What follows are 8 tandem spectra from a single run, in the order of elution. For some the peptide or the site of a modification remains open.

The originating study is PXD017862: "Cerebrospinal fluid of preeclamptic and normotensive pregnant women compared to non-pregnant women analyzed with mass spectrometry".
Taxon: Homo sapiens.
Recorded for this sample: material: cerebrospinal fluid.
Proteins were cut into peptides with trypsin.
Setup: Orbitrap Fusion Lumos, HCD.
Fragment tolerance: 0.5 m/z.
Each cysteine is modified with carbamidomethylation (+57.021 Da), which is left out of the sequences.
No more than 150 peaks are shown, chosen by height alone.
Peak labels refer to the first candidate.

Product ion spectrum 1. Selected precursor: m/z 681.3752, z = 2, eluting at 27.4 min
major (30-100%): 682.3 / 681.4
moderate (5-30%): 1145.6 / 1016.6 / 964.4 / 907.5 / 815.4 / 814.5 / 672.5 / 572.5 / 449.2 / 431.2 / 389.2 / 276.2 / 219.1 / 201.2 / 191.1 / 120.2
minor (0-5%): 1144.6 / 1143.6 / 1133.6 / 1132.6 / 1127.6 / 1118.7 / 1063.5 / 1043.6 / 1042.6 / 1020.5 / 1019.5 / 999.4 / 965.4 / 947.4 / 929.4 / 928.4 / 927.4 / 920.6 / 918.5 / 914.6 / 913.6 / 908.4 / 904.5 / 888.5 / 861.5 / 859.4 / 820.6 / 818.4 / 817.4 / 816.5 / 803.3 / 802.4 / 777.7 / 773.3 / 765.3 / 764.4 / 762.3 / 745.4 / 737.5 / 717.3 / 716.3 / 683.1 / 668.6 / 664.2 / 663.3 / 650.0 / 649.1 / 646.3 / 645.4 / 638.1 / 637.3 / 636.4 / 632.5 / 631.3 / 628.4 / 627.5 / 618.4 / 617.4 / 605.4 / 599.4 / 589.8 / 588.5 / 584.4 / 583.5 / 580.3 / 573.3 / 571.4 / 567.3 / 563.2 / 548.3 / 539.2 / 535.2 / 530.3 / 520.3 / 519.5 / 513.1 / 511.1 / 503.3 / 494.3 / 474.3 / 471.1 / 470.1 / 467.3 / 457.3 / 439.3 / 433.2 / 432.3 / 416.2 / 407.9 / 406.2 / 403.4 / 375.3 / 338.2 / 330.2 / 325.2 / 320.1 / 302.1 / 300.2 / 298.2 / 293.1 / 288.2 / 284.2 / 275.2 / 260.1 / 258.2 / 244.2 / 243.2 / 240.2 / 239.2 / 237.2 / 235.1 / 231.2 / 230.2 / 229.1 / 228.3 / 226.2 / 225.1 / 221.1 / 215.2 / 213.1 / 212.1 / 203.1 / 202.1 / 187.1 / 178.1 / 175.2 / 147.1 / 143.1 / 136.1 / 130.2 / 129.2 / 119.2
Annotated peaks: y1 +R (175.2) | y3 +TV (375.3) | y4 +V (474.3) | y7 +PKD (814.5) | y7(2+) (407.9) | y8 +V (913.6) | y9 +E (1042.6) | y10 +T (1143.6) | y10(2+) (572.5) | b2 +AF (219.1) | b3 +T (320.1) | b4 +E (449.2) | b5 +V (548.3) | b6 +P (645.4) | b8 +KD (888.5) | y5-H2O (571.4) | b2-H2O (201.2) | b3-H2O (302.1) | b4-H2O (431.2) | b5-H2O (530.3) | a2 (191.1) | a5 (520.3) | a7 (745.4) | p-H2O(2+) (672.5) | Imm-F (120.2) | y7 isotope (815.4) | y8 isotope (914.6) | y9 isotope (1043.6) | y10 isotope (1144.6)
Interpretation: AFTEVPKDVTVR
Reliability: near certain
Close rivals: none found

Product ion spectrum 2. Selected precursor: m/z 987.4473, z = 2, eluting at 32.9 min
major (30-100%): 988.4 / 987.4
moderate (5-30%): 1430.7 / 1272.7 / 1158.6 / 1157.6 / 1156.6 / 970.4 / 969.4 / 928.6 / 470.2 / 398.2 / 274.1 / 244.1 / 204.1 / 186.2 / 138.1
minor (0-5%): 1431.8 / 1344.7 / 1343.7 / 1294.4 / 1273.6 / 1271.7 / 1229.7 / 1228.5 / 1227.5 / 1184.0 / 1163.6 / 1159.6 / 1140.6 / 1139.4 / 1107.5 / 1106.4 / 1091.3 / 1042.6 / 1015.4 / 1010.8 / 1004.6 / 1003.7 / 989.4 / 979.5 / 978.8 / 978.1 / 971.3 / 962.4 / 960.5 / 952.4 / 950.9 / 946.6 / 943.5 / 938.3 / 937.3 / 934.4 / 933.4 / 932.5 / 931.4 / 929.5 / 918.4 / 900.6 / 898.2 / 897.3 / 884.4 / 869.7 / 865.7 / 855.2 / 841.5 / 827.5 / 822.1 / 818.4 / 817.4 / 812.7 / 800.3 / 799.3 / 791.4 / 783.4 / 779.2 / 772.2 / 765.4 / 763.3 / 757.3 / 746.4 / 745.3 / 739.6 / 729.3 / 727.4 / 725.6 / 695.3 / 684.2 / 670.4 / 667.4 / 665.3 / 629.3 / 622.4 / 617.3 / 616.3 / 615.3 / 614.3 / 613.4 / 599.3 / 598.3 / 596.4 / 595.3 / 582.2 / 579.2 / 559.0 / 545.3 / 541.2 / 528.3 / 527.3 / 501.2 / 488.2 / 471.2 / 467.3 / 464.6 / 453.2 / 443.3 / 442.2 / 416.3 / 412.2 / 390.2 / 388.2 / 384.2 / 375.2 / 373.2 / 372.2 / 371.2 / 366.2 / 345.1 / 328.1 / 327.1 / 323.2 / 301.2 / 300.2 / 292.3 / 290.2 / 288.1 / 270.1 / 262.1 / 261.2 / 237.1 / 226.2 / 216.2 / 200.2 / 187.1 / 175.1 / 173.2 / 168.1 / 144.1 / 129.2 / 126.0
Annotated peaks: y2 +NK (261.2) | y3 +N (375.2) | y4 +L (488.2) | y5 +Q (616.3) | y6 +E (745.3) | y7 +W (931.4) | y9 +PQ[+0.9840] (1157.6) | y10 +D (1272.7) | y11 +A (1343.7) | y12 +S (1430.7) | b3 +GGE (244.1) | b4 +T (345.1) | b5 +A (416.3) | b9 (817.4) | y5-H2O (598.3) | y5-NH3 (599.3) | y6-H2O (727.4) | b3-H2O (226.2) | b4-H2O (327.1) | b5-H2O (398.2) | b6-NH3 (527.3) | b7-NH3 (614.3) | b8-H2O (684.2) | a3 (216.2) | a5 (388.2) | y9 isotope (1158.6) | y10 isotope (1273.6) | y11 isotope (1344.7) | y12 isotope (1431.8)
Interpretation: GGETAQSADPQ[+0.9840]WEQLNNK
Reliability: toss-up
Close rivals: GGETAQSADPQWEQ[+0.9840]LNNK [long shot]
The doubt is over which residue is modified.

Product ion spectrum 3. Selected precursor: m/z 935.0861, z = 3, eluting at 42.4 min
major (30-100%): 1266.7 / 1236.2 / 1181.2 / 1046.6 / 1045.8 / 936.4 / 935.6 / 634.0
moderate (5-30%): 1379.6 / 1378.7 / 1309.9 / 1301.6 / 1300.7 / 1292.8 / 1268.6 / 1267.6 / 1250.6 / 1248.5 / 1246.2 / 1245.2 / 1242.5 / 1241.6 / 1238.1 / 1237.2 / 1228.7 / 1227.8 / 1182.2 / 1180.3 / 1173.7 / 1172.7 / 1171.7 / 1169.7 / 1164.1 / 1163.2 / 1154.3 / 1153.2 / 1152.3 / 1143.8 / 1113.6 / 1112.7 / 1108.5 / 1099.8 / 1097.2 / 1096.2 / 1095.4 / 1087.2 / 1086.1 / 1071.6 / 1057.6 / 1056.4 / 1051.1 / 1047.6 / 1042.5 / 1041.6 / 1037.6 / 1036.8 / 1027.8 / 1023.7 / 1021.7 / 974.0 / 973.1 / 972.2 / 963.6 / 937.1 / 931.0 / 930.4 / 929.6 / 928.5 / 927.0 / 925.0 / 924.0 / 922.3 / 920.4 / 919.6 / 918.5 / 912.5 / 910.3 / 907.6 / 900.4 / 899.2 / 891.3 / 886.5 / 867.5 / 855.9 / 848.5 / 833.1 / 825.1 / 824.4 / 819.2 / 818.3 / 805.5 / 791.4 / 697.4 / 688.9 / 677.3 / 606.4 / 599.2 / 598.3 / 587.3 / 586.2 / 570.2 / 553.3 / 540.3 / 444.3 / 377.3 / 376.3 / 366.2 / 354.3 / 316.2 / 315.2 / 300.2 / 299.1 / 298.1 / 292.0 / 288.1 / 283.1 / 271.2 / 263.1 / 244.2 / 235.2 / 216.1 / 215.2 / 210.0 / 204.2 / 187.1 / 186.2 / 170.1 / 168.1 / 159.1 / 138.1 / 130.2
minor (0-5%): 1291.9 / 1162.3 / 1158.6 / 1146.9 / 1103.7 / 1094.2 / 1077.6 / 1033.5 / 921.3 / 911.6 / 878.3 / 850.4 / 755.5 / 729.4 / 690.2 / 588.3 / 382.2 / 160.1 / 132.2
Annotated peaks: y4 (540.3) | y5 +H (677.3) | y6 +N (791.4) | y8 +LH (1041.6) | y9 +A (1112.7) | y10 +E (1241.6) | y11 +H (1378.7) | y14(2+) +SVM (848.5) | y16(2+) +SC (972.2) | y17(2+) +F (1045.8) | y18(2+) +V (1095.4) | y19(2+) +N (1152.3) | y21(2+) +Q[+0.9840]G (1245.2) | b2 +WQ (315.2) | b3 +Q[+0.9840] (444.3) | b9 (1108.5) | b5-NH3 or b10(2+) (598.3) | y7 or y15(2+) (928.5) | Imm-W (159.1) | y11 isotope (1379.6)
Interpretation: WQQ[+0.9840]GNVFSCSVMHEALHNHYTQ[+0.9840]K
Reliability: long shot
Close rivals: WQQGNVFSCSVMHEALHN[+0.9840]HYTQ[+0.9840]K [long shot]; WQQGN[+0.9840]VFSCSVMHEALHNHYTQ[+0.9840]K [long shot]; WQ[+0.9840]QGNVFSCSVMHEALHNHYTQ[+0.9840]K [long shot]
The doubt is over which residue is modified.

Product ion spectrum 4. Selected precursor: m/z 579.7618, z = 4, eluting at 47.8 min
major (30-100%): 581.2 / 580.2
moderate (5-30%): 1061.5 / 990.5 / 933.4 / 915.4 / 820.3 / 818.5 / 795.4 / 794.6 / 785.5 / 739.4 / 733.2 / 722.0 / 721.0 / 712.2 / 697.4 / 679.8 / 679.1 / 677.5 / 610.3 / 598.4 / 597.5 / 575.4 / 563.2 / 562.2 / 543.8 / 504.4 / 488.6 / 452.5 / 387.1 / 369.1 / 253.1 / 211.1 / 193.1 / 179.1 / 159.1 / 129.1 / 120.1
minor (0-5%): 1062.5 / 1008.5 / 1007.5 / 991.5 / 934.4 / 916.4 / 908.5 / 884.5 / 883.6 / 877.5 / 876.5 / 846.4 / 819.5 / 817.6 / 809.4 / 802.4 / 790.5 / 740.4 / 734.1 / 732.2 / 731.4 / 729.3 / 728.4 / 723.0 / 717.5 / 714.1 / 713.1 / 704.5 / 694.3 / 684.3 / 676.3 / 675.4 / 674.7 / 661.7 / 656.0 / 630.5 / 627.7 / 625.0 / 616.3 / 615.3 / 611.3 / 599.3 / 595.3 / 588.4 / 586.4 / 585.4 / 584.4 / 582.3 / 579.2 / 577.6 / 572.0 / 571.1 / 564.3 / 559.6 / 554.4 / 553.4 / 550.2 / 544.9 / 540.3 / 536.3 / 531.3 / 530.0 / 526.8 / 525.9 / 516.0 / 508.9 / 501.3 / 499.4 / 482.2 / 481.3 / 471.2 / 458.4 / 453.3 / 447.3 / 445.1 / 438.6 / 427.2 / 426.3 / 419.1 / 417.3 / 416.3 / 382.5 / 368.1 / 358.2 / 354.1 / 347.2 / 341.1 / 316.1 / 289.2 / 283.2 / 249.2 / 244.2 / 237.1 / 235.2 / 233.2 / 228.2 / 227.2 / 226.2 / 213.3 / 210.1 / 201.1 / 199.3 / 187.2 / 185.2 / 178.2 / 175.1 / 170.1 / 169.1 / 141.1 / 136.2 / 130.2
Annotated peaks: y1 +R (175.1) | y2 +N (289.2) | y3 +H (426.3) | y5 +AL (610.3) | y6 +E (739.4) | y8 +MH (1007.5) | y11(2+) +CSV (677.5) | y13(2+) +FS (794.6) | b2 +WQ[+0.9840] (316.1) | b3 +Q[+0.9840] (445.1) | b6 +GNI (729.3) | y12(2+) or b12(2+) (721.0) | Imm-F (120.1)
Interpretation: WQ[+0.9840]Q[+0.9840]GNIFSCSVMHEALHNR
Reliability: likely
Close rivals: WQ[+0.9840]QGN[+0.9840]IFSCSVMHEALHNR [long shot]
The doubt is over which residue is modified.

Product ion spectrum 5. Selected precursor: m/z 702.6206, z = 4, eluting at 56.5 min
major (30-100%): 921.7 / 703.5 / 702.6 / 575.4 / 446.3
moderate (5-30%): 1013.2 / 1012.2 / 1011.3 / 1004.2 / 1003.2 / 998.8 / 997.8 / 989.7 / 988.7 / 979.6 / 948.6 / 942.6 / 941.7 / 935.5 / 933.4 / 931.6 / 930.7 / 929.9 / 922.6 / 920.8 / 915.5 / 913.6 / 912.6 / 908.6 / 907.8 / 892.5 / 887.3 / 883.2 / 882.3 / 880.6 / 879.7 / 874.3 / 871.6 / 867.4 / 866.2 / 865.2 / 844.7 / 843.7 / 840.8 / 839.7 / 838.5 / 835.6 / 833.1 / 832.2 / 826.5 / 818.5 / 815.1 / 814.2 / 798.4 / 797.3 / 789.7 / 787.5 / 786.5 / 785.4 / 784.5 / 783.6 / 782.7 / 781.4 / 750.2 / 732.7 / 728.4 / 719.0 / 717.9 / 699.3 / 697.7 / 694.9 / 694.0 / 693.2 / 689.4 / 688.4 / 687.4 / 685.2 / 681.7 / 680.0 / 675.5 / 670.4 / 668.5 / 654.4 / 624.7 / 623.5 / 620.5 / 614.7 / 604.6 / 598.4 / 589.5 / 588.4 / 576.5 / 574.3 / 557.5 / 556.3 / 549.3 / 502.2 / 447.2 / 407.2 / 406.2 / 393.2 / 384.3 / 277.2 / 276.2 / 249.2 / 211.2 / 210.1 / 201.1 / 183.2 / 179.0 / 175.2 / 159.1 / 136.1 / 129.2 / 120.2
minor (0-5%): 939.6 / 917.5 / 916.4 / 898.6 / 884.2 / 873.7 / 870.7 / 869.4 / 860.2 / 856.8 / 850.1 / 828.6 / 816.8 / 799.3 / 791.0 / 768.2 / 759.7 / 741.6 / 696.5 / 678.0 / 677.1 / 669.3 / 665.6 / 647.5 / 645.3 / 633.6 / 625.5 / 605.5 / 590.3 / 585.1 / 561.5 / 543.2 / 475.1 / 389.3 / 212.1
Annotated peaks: y1 +R (175.2) | y2 +T (276.2) | y3 +L (389.3) | y4 +G (446.3) | y5 +Q[+0.9840] (575.4) | y6 +L (688.4) | y7 +P (785.4) | y7(2+) (393.2) | b2 +YL (277.2) | b3 +E (406.2) | b13(2+) (814.2) | b14(2+) +M (879.7) | a2 (249.2) | Imm-Y (136.1) | y4 isotope (447.2) | y5 isotope (576.5) | y6 isotope (689.4) | y7 isotope (786.5)
Interpretation: YLEVQYKPQVHIQMTYPLQ[+0.9840]GLTR via the M+1 peak
Reliability: toss-up
Close rivals: YLEVQYKPQ[+0.9840]VHIQMTYPLQGLTR via the M+1 peak [long shot]

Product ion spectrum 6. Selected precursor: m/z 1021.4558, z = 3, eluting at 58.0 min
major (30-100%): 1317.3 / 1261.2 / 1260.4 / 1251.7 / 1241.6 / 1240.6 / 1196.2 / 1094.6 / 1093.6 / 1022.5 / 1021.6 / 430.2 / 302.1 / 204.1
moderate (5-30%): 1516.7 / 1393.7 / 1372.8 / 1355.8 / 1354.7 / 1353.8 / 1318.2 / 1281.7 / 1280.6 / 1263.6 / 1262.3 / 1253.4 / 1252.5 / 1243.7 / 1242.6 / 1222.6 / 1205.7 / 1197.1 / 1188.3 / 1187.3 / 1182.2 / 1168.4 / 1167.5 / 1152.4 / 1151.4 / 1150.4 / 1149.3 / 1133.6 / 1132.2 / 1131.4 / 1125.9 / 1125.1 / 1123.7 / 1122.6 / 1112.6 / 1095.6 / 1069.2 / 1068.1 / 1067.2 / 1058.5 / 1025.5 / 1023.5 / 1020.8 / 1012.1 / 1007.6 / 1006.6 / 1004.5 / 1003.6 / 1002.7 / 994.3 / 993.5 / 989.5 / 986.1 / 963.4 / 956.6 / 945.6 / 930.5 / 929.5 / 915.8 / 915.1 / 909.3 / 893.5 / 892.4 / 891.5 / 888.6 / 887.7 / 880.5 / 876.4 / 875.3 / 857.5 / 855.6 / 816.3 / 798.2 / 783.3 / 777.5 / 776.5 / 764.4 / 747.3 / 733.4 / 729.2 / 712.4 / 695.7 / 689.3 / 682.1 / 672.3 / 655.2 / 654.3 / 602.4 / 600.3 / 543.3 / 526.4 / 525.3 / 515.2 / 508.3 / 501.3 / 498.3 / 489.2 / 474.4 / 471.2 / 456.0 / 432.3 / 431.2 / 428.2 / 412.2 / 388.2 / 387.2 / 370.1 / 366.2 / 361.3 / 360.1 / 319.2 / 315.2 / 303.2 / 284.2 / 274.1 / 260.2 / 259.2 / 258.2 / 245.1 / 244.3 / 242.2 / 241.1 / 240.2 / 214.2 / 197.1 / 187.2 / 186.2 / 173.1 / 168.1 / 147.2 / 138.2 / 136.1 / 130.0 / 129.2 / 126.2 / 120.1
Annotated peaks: y1 +K (147.2) | y2 +I (260.2) | y3 +T (361.3) | y4 +L (474.4) | y5 +Q (602.4) | y6 +S (689.3) | y7 +S (776.5) | y8 +D (891.5) | y9 +D (1006.6) | y10 +S (1093.6) | y11 +F (1240.6) | y12 +I (1353.8) | y13 +Y (1516.7) | y15(2+) +EK (887.7) | y17(2+) +DD (1002.7) | y18(2+) +E (1067.2) | y20(2+) +Q[+0.9840]E (1196.2) | y21(2+) +E (1260.4) | y22(2+) +I (1317.3) | b2 +DG (173.1) | b3 +E (302.1) | b4 +Q (430.2) | b5 +I (543.3) | b6 +E (672.3) | b14(2+) (855.6) | y9-NH3 (989.5) | y17-H2O(2+) (993.5) | y21-H2O(2+) (1251.7) | b3-H2O (284.2) | b4-H2O (412.2) | b6-H2O (654.3) | b7-H2O (783.3) | a3 (274.1) | a5 (515.2) | y11-H2O or b21-NH3(2+) (1222.6) | Imm-F (120.1) | Imm-Y (136.1) | b4 isotope (431.2) | y7 isotope (777.5) | y8 isotope (892.4) | y9 isotope (1007.6) | y10 isotope (1094.6) | y11 isotope (1241.6) | y12 isotope (1354.7)
Interpretation: DGEQIEQ[+0.9840]EEDDEKYIFSDDSSQLTIK
Reliability: very likely
Close rivals: none found

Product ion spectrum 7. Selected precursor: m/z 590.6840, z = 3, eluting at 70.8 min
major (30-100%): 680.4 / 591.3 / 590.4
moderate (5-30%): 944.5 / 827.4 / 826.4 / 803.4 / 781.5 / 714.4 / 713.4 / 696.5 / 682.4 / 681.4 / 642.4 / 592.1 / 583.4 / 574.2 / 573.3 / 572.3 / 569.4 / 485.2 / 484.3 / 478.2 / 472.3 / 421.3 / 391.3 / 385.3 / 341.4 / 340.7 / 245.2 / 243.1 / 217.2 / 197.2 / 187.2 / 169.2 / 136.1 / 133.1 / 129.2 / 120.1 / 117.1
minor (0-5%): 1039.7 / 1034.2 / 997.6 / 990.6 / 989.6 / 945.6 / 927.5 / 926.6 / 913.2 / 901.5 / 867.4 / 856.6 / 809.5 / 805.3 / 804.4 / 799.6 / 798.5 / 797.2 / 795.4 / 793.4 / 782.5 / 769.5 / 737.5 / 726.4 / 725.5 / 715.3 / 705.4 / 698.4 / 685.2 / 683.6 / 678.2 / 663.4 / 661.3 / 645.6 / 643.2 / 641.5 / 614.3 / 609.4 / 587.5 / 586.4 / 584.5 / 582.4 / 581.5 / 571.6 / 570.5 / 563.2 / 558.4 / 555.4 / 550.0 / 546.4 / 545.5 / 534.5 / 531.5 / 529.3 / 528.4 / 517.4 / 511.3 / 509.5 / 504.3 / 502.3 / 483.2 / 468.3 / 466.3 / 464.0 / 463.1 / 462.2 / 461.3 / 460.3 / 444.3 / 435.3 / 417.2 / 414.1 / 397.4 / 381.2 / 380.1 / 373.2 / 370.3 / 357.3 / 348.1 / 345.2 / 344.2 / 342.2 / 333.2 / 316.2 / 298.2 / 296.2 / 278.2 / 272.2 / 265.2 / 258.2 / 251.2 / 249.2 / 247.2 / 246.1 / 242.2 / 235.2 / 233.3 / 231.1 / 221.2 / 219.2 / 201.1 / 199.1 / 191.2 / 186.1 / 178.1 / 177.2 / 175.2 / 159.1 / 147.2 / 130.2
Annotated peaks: y1 +R (175.2) | y2 +P (272.2) | y3 +L (385.3) | y4 +V (484.3) | y5 +V (583.4) | y6 +P (680.4) | y6(2+) (340.7) | y7 +T (781.5) | y7(2+) (391.3) | y8 +Y (944.5) | b2 +PF (245.2) | b3 +V (344.2) | b4 +Q (472.3) | b6 +GL (642.4) | b7 +A (713.4) | b8 +L (826.4) | b9 +Y (989.6) | a3 (316.2) | Imm-F (120.1) | Imm-Y (136.1) | y4 isotope (485.2) | y5 isotope (584.5) | y6 isotope (681.4) | b7 isotope (714.4) | y7 isotope (782.5) | b8 isotope (827.4) | y8 isotope (945.6)
Interpretation: PFVQGLALYTPVVLPR
Reliability: near certain
Close rivals: none found

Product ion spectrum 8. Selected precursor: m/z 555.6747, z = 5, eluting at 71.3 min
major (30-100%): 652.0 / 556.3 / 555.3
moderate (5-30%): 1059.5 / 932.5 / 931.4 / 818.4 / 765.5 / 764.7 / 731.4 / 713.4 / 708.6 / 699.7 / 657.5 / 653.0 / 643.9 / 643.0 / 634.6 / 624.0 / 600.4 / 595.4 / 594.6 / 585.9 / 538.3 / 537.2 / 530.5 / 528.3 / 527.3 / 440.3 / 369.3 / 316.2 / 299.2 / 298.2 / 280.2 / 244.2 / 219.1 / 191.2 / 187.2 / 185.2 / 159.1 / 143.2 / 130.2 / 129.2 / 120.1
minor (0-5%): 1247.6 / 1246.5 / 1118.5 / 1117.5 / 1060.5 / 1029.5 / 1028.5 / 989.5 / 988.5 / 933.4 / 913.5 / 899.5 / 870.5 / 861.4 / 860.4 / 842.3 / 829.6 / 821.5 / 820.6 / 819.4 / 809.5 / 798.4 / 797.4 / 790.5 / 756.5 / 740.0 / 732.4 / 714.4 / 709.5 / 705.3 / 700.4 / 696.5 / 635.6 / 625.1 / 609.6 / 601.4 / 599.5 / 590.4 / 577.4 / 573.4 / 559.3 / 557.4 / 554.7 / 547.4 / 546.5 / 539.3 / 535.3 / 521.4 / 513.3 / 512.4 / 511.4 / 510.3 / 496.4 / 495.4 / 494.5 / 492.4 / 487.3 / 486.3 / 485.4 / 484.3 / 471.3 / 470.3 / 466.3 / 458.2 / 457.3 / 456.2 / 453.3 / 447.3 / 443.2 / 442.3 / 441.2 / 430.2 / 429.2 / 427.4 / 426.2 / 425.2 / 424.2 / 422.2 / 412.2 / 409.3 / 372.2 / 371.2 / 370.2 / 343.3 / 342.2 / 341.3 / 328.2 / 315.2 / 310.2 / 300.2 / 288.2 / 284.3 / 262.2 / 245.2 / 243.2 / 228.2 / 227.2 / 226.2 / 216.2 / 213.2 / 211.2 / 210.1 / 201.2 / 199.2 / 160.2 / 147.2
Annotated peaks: y1 +K (147.2) | y2 +D (262.2) | y4 +GK (447.3) | y6 +HF (731.4) | y7 +E (860.4) | y8 +Q (988.5) | y9 +A (1059.5) | y9(2+) (530.5) | y11(2+) +NQ[+0.9840] (652.0) | y12(2+) +L (708.6) | y14(2+) +EL (829.6) | b2 +SM (219.1) | b6 (590.4) | b7 +D (705.3) | b8 +L (818.4) | b9 +I (931.4) | b10 +W (1117.5) | b11 +E (1246.5) | b11(2+) (624.0) | y5-NH3 (577.4) | y7-H2O (842.3) | b4-H2O (315.2) | a2 (191.2) | y5 or y10(2+) (594.6) | Imm-F (120.1) | Imm-W (159.1) | y6 isotope (732.4) | b8 isotope (819.4) | b9 isotope (932.5) | y8 isotope (989.5) | y9 isotope (1060.5) | b10 isotope (1118.5) | b11 isotope (1247.6)
Interpretation: SMGGKEDLIWELLNQ[+0.9840]AQEHFGKDK
Reliability: toss-up
Close rivals: SMGGKEDLIWELLN[+0.9840]QAQEHFGKDK [toss-up]; SMGGKEDLIWELLNQAQ[+0.9840]EHFGKDK [long shot]
The doubt is over which residue is modified.